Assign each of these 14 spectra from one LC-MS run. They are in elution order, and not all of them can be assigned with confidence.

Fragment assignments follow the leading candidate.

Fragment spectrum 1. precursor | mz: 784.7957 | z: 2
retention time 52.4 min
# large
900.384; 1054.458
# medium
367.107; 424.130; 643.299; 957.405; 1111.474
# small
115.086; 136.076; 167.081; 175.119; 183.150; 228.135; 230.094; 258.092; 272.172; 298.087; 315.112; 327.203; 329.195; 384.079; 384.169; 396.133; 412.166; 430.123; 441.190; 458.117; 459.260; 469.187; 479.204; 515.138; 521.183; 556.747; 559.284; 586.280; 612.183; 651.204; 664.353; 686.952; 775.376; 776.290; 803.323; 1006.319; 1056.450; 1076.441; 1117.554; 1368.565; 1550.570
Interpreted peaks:
- 175.119: y1 +R
- 272.172: y2 +P
- 329.195: y3 +G
- 586.280: y5 +PC(+57.02)
- 643.299: y6 +G
- 803.323: y7 +C(+57.02)
- 900.384: y8 +P
- 957.405: y9 +G
- 479.204: y9²⁺
- 1054.458: y10 +P
- 1111.474: y11 +G
- 1368.565: y13 +PC(+57.02)
- 298.087: b3 +C(+39.99)GP
- 458.117: b4 +C(+57.02)
- 515.138: b5 +G
- 651.204: b7-H2O
- 430.123: a4
- 776.290: precursor-NH3²⁺
- 230.094: internal-PC(+57.02)-CO
- 258.092: internal-PC(+57.02)
- 315.112: internal-GPC(+57.02)
- 412.166: internal-PC(+57.02)GP
- 469.187: internal-PC(+57.02)GPG
Peptide: C(+39.99)GPC(+57.02)GPGPC(+57.02)GPC(+57.02)GPR, 75%

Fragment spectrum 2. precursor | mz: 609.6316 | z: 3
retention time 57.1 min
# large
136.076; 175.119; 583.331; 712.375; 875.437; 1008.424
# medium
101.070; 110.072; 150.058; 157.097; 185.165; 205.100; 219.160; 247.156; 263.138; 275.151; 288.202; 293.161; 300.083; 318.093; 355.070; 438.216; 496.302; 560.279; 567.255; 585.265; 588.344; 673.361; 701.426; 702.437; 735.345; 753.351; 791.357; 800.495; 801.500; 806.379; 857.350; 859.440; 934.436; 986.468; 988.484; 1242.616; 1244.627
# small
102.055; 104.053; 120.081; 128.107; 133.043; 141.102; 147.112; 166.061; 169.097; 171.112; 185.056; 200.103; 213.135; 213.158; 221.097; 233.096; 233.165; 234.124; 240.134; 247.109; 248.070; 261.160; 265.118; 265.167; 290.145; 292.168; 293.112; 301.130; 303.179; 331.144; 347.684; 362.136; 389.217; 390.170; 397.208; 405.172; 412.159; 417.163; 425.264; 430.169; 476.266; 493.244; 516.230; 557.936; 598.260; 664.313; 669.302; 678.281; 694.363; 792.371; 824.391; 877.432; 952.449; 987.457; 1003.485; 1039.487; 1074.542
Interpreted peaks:
- 175.119: y1 +R
- 288.202: y2 +L
- 425.264: y3 +H
- 213.135: y3²⁺
- 496.302: y4 +A
- 583.331: y5 +S
- 292.168: y5²⁺
- 712.375: y6 +E
- 875.437: y7 +Y
- 438.216: y7²⁺
- 1003.485: y8 +Q
- 1074.542: y9 +A
- 1242.616: y11 +PA
- 557.936: y14³⁺ +HYE
- 293.161: b2 +(+42.01)-LH
- 585.265: b4 +YE
- 753.351: b6 +PA
- 824.391: b7 +A
- 952.449: b8 +Q
- 694.363: y6-H2O
- 347.684: y6-H2O²⁺
- 986.468: y8-NH3
- 493.244: y8-H2O²⁺
- 275.151: b2-H2O
- 567.255: b4-H2O
- 664.313: b5-H2O
- 735.345: b6-H2O
- 806.379: b7-H2O
- 934.436: b8-H2O
- 128.107: a1
- 265.167: a2
- 141.102: internal-PA-CO
- 169.097: internal-PA
- 200.103: internal-AQ
- 240.134: internal-PAA
- 265.118: internal-YE-CO
- 293.112: internal-YE
- 301.130: internal-HY
- 412.159: internal-HYE-H2O
- 430.169: internal-HYE
- 101.070: Q immonium
- 102.055: E immonium
- 110.072: H immonium
- 136.076: Y immonium
Peptide: (+42.01)-LHYEPAAQYESAHLR, 85%
Calculated monoisotopic mass: 1825.8747 Da
From protein: Choline/carnitine acyltransferase domain-containing protein (Dmel\CG5265, Q9VEM4)

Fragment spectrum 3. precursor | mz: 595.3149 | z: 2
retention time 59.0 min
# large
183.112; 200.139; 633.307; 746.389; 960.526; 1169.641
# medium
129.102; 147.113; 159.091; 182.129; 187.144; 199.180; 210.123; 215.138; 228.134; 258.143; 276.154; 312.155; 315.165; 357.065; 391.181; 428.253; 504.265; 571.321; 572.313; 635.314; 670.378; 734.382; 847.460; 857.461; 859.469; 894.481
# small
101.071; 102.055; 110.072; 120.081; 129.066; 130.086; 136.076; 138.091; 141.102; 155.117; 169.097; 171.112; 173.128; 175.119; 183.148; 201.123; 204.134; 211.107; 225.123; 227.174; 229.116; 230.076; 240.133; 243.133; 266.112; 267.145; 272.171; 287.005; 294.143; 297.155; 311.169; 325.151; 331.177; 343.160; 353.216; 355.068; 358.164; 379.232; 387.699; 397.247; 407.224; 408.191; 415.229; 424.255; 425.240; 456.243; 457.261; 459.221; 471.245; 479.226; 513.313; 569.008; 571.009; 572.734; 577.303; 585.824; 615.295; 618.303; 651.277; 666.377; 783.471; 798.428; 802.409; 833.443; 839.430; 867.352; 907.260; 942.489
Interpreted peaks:
- 147.113: y1 +K
- 204.134: y2 +G
- 408.191: y4 +GM(+15.99)
- 479.226: y5 +A
- 635.314: y7 +GV
- 734.382: y8 +V
- 847.460: y9 +L
- 230.076: b3 +GN(+0.98)G
- 343.160: b4 +L
- 456.243: b5 +L
- 129.102: y1-H2O
- 130.086: y1-NH3
- 415.229: y5-CH4SO
- 571.321: y7-CH4SO
- 783.471: y9-CH4SO
- 325.151: b4-H2O
- 315.165: a4
Peptide: GN(+0.98)GLLVGVAGM(+15.99)GK, 90%
Calculated monoisotopic mass: 1188.6173 Da
From protein: Dynein heavy chain at 16F (Dhc16F, Q9VWZ3)

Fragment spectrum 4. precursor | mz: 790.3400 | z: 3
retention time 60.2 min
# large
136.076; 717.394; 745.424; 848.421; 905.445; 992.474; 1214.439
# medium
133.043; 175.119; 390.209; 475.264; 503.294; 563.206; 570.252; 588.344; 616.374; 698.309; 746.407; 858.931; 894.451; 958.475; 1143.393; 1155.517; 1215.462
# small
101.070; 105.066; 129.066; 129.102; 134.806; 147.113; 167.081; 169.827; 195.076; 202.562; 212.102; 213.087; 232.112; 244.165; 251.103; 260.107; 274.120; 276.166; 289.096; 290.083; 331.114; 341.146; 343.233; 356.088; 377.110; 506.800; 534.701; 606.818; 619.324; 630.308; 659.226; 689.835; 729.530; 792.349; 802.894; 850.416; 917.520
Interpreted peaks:
- 175.119: y1 +R
- 276.166: y2 +T
- 390.209: y3 +N
- 503.294: y4 +I
- 616.374: y5 +I
- 745.424: y6 +E
- 905.445: y7 +C(+57.02)
- 992.474: y8 +S
- 356.088: b3 +C(+39.99)PD
- 659.226: b5 +M(+15.99)R
- 1214.439: b11
- 534.701: b9-H2O²⁺
- 563.206: b10-H2O²⁺
- 129.066: internal-GA
- 213.087: internal-PD
- 251.103: internal-YS
- 341.146: internal-PQD
- 377.110: internal-SC(+57.02)E
- 101.070: Q immonium
- 133.043: C(cam) immonium
- 136.076: Y immonium
Peptide: C(+39.99)PDM(+15.99)RPQDSGAYSC(+57.02)EIINTR, 70%

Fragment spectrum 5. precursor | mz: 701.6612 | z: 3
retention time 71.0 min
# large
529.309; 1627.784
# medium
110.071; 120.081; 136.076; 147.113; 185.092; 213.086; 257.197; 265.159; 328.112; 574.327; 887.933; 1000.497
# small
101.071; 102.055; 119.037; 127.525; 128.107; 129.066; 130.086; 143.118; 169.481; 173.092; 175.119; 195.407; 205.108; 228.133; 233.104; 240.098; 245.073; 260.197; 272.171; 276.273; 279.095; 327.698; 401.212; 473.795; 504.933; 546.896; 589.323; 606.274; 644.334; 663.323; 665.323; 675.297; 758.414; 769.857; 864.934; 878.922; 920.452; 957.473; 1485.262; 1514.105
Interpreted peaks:
- 147.113: y1 +K
- 529.309: y4 +PER
- 265.159: y4²⁺
- 644.334: y5 +D
- 1000.497: y8 +ENL
- 1627.784: y14
- 887.933: y15²⁺ +F
- 213.086: b2 +DP
- 328.112: b3 +D
- 130.086: y1-NH3
- 878.922: y15-H2O²⁺
- 185.092: a2
- 228.133: internal-NL
- 102.055: E immonium
- 120.081: F immonium
Peptide: DPDFGNVDEIENLDPERK selected as M+1, 90%
Calculated monoisotopic mass: 2100.9600 Da
From protein: arginine kinase (Argk3, Q9VF23)

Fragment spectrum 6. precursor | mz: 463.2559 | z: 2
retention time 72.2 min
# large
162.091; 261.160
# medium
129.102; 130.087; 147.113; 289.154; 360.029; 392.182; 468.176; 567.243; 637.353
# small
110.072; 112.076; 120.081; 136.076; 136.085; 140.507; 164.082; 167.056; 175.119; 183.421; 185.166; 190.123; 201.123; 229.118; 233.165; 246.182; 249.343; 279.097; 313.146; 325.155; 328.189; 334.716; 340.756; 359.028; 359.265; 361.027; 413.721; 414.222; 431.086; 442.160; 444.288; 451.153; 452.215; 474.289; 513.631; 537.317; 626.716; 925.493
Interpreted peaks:
- 147.113: y1 +K
- 246.182: y2 +V
- 359.265: y3 +L
- 474.289: y4 +D
- 637.353: y5 +Y
- 289.154: b2 +(+26.02)-VY
- 452.215: b3 +Y
- 567.243: b4 +D
- 129.102: y1-H2O
- 130.087: y1-NH3
- 261.160: a2
- 201.123: internal-DL-CO
- 229.118: internal-DL
- 279.097: internal-YD
- 392.182: internal-YDL
- 442.160: internal-YYD
- 136.076: Y immonium
Peptide: (+26.02)-VYYDLVK, 85%
Calculated monoisotopic mass: 924.4957 Da

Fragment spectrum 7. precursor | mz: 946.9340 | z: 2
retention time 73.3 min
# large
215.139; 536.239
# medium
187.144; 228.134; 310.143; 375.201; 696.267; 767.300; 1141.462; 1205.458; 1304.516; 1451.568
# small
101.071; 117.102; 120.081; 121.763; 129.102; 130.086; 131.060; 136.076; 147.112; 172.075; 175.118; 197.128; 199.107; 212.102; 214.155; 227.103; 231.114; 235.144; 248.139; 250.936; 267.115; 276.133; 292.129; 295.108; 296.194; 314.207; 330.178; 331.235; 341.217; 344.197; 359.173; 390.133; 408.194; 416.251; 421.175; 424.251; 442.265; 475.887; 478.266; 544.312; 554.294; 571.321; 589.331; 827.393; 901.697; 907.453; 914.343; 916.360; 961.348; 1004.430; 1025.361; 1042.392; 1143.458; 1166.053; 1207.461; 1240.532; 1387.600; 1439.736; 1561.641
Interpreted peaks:
- 147.112: y1 +K
- 310.143: y2 +M(+31.99)
- 536.239: y4 +PE
- 696.267: y5 +C(+57.02)
- 767.300: y6 +A
- 914.343: y7 +M(+15.99)
- 1042.392: y8 +Q
- 1205.458: y9 +Y
- 1304.516: y10 +V
- 215.139: b2 +TL
- 314.207: b3 +V
- 442.265: b4 +Q
- 589.331: b5 +F
- 129.102: y1-H2O
- 130.086: y1-NH3
- 292.129: y2-H2O
- 421.175: y3-H2O
- 1025.361: y8-NH3
- 1141.462: y9-CH4SO
- 1240.532: y10-CH4SO
- 1387.600: y11-CH4SO
- 1561.641: y12-H2O
- 197.128: b2-H2O
- 296.194: b3-H2O
- 424.251: b4-H2O
- 571.321: b5-H2O
- 187.144: a2
- 199.107: internal-PE-CO
- 227.103: internal-PE
- 228.134: internal-VQ
- 248.139: internal-QF-CO
- 276.133: internal-QF
- 341.217: internal-LVQ
- 375.201: internal-VQF
- 390.133: internal-PEM(+31.99)
- 101.071: Q immonium
- 120.081: F immonium
- 136.076: Y immonium
Peptide: TLVQFVYQM(+15.99)AC(+57.02)PEM(+31.99)K, 90%
Calculated monoisotopic mass: 1891.8518 Da
From protein: Cytosol aminopeptidase (S-Lap7, Q500X4)

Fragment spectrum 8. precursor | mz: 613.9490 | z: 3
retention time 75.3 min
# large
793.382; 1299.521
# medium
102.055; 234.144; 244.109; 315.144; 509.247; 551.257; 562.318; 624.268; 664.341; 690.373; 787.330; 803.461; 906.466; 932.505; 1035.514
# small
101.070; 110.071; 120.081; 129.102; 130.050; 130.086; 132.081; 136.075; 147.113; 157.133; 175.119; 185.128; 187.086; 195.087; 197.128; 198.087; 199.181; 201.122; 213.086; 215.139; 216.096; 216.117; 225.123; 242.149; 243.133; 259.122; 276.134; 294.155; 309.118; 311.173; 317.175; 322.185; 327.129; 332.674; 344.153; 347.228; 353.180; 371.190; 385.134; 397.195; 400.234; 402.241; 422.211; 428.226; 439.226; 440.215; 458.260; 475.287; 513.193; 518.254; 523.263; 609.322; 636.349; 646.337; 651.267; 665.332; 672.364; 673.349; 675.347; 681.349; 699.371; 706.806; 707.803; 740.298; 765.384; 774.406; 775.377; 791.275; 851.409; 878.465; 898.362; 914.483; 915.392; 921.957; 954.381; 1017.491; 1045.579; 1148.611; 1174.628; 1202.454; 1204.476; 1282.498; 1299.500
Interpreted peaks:
- 175.119: y1 +R
- 509.247: y4 +GNY
- 624.268: y5 +D
- 787.330: y6 +Y
- 915.392: y7 +Q
- 1202.454: y10 +N(+0.98)GD
- 1299.521: y11 +P
- 706.806: y12²⁺ +L
- 244.109: b2 +GW
- 315.144: b3 +A
- 428.226: b4 +I
- 898.362: y7-NH3
- 1282.498: y11-NH3
- 793.382: b8-NH3
- 216.117: a2
- 400.234: a4
- 385.134: internal-PN(+0.98)GD
- 513.193: internal-PN(+0.98)GDQ
- 101.070: Q immonium
- 136.075: Y immonium
Peptide: GWAILPN(+0.98)GDQYDGNYR, 90%
Calculated monoisotopic mass: 1838.8224 Da
From protein: AT19426p (Rsph1, Q9VK29)

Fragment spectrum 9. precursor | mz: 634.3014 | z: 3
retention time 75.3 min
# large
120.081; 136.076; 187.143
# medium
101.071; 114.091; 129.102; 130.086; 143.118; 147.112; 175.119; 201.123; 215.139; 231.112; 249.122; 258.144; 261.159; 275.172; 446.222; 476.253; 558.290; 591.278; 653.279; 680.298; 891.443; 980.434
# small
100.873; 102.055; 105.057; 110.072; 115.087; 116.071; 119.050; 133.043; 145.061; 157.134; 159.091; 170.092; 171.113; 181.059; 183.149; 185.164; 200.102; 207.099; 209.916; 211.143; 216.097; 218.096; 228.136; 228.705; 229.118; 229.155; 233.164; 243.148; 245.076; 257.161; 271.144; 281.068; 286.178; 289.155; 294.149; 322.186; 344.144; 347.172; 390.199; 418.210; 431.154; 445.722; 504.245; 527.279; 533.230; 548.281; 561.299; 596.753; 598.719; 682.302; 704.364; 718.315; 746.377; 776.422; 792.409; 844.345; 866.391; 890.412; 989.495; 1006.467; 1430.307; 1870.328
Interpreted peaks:
- 147.112: y1 +K
- 275.172: y2 +Q
- 390.199: y3 +N(+0.98)
- 558.290: y5 +PA
- 718.315: y6 +C(+57.02)
- 215.139: b2 +TL
- 286.178: b3 +A
- 561.299: b5 +QF
- 129.102: y1-H2O
- 130.086: y1-NH3
- 257.161: y2-H2O
- 258.144: y2-NH3
- 187.143: a2
- 347.172: internal-AQF
- 101.071: Q immonium
- 120.081: F immonium
- 133.043: C(cam) immonium
- 136.076: Y immonium
Peptide: TLAQFLYQM(+15.99)AC(+57.02)PAN(+0.98)QK, 99%
Calculated monoisotopic mass: 1899.8859 Da
From protein: Cytosol aminopeptidase (S-Lap4, Q95R35)

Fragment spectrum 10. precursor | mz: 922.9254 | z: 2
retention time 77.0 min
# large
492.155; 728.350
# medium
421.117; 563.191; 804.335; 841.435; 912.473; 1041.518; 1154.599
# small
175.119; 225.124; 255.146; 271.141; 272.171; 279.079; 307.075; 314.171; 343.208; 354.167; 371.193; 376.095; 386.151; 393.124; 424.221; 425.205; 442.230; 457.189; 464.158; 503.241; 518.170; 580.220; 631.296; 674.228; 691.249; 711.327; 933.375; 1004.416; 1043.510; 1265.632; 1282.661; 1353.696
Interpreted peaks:
- 175.119: y1 +R
- 272.171: y2 +P
- 343.208: y3 +A
- 503.241: y4 +C(+57.02)
- 631.296: y5 +Q
- 728.350: y6 +P
- 841.435: y7 +L
- 912.473: y8 +A
- 1041.518: y9 +E
- 1154.599: y10 +L
- 1282.661: y11 +Q
- 1353.696: y12 +A
- 307.075: b2 +C(+39.99)Y
- 421.117: b3 +N
- 492.155: b4 +A
- 563.191: b5 +A
- 691.249: b6 +Q
- 804.335: b7 +L
- 933.375: b8 +E
- 1004.416: b9 +A
- 255.146: y2-NH3
- 711.327: y6-NH3
- 1265.632: y11-NH3
- 674.228: b6-NH3
- 279.079: a2
- 393.124: a3
- 464.158: a4
- 271.141: internal-AAQ
- 314.171: internal-LEA
- 371.193: internal-QLE
- 386.151: internal-PQC(+57.02)
- 442.230: internal-AQLE
- 457.189: internal-PQC(+57.02)A
Peptide: C(+39.99)YNAAQLEALPQC(+57.02)APR, 75%

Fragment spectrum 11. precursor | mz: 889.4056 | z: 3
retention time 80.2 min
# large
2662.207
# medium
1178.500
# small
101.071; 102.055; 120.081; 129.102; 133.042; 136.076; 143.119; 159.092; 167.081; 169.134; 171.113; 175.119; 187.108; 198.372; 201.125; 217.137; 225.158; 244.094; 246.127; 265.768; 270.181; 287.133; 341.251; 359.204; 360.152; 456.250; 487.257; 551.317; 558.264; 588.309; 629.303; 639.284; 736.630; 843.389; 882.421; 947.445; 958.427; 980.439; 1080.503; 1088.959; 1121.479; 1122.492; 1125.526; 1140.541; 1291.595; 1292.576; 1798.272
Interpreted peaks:
- 175.119: y1 +R
- 558.264: y4 +GYY
- 629.303: y5 +A
- 843.389: y7 +DV
- 958.427: y8 +D
- 1121.479: y9 +Y
- 1178.500: y10 +G
- 1291.595: y11 +L
- 169.134: a2
- 360.152: internal-PDF
- 102.055: E immonium
- 120.081: F immonium
- 133.042: C(cam) immonium
- 136.076: Y immonium
- 1122.492: y9+i
Peptide: VPDFN(+0.98)GKLEDVC(+57.02)LGYDDVAGYYR, 85%
Calculated monoisotopic mass: 2665.2006 Da
From protein: Aldose 1-epimerase (Galml1, Q8MR63)

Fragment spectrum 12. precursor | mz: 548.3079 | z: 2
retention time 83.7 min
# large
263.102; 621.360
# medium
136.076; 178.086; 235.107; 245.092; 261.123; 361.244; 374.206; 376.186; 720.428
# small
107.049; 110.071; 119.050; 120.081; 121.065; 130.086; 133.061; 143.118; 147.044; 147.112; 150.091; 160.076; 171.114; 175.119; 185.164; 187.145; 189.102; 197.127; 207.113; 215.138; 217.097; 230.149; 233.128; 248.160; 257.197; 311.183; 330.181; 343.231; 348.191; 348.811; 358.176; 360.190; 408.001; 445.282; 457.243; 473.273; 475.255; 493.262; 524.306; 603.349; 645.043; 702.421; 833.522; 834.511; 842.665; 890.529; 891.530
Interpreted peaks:
- 147.112: y1 +K
- 248.160: y2 +T
- 361.244: y3 +L
- 524.306: y4 +Y
- 621.360: y5 +P
- 311.183: y5²⁺
- 720.428: y6 +V
- 890.529: y8 +GL
- 263.102: b2 +(+42.01)-YG
- 376.186: b3 +L
- 475.255: b4 +V
- 130.086: y1-NH3
- 230.149: y2-H2O
- 343.231: y3-H2O
- 603.349: y5-H2O
- 702.421: y6-H2O
- 245.092: b2-H2O
- 358.176: b3-H2O
- 457.243: b4-H2O
- 178.086: a1
- 235.107: a2
- 348.191: a3
- 143.118: internal-GL-CO
- 171.114: internal-GL
- 187.145: internal-LT-CO
- 197.127: internal-VP
- 215.138: internal-LT
- 233.128: internal-PY-CO
- 261.123: internal-PY
- 360.190: internal-VPY
- 374.206: internal-PYL
- 473.273: internal-LVPY
- 136.076: Y immonium
Peptide: (+42.01)-YGLVPYLTK, 85%
Calculated monoisotopic mass: 1094.6012 Da
From protein: Cytosol aminopeptidase (S-Lap7, Q500X4)

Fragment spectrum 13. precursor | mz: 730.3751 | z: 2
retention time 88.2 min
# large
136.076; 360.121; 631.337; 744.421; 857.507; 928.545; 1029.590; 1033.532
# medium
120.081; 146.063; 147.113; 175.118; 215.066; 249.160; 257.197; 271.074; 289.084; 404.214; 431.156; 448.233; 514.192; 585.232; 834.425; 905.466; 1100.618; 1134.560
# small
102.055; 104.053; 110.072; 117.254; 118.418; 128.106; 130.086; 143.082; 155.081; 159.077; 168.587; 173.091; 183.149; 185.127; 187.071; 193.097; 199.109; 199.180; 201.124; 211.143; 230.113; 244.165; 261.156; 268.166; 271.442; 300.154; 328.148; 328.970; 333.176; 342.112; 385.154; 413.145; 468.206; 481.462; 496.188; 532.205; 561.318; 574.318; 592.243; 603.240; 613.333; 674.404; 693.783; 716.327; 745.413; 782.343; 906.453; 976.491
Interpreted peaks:
- 147.113: y1 +K
- 333.176: y3 +GE
- 404.214: y4 +A
- 574.318: y6 +GL
- 631.337: y7 +G
- 744.421: y8 +I
- 857.507: y9 +L
- 928.545: y10 +A
- 1029.590: y11 +T
- 1100.618: y12 +A
- 289.084: b2 +(+42.01)-MD
- 360.121: b3 +A
- 431.156: b4 +A
- 532.205: b5 +T
- 603.240: b6 +A
- 716.327: b7 +L
- 130.086: y1-NH3
- 613.333: y7-H2O
- 271.074: b2-H2O
- 342.112: b3-H2O
- 413.145: b4-H2O
- 514.192: b5-H2O
- 585.232: b6-H2O
- 146.063: a1
- 143.082: internal-AA
- 155.081: internal-AT-H2O
- 159.077: internal-DA-CO
- 173.091: internal-AT
- 185.127: internal-AL
- 187.071: internal-DA
- 102.055: E immonium
- 104.053: M immonium
Peptide: (+42.01)-MDAATALIGGLAGEK, 80%

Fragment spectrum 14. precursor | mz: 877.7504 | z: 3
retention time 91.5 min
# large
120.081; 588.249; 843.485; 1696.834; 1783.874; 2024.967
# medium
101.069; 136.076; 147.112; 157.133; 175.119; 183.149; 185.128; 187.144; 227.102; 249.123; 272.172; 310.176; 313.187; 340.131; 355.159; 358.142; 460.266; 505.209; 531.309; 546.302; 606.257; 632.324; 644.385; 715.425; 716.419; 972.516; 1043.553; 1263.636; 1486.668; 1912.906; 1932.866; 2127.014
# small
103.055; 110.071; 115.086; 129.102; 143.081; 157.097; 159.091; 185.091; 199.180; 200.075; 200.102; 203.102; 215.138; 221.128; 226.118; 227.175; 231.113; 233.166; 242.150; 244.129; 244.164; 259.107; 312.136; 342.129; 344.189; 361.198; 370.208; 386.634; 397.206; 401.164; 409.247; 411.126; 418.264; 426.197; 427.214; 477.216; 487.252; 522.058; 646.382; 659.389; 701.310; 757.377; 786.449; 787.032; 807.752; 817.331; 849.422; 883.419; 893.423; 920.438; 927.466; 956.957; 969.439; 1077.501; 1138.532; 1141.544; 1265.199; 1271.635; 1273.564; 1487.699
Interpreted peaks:
- 147.112: y1 +K
- 310.176: y2 +Y
- 409.247: y3 +V
- 546.302: y4 +H
- 659.389: y5 +I
- 1696.834: y14
- 1783.874: y15 +S
- 1912.906: y16 +E
- 956.957: y16²⁺
- 358.142: b3 +C(+39.99)TL
- 505.209: b4 +F
- 606.257: b5 +T
- 129.102: y1-H2O
- 340.131: b3-H2O
- 588.249: b5-H2O
- 477.216: a4
- 110.071: H immonium
- 120.081: F immonium
- 136.076: Y immonium
Peptide: C(+39.99)TLFTLESPITDEDVMHIHVYK, 70%

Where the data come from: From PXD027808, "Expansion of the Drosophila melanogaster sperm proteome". Sample species: Drosophila melanogaster. Proteomic analysis of sperm isolated from seminal vesicles of Drosophila melanogaster males to expand the sperm proteome. Sperm came from 7-day-old virgin and mated males, about 300 males pooled per replicate, with two biological replicates per condition planned. The sample: strain: w1118; material: sperm from seminal vesicles; time: 7 days old; medium: cornmeal medium. Protein cleavage by trypsin. Data were collected on Q Exactive.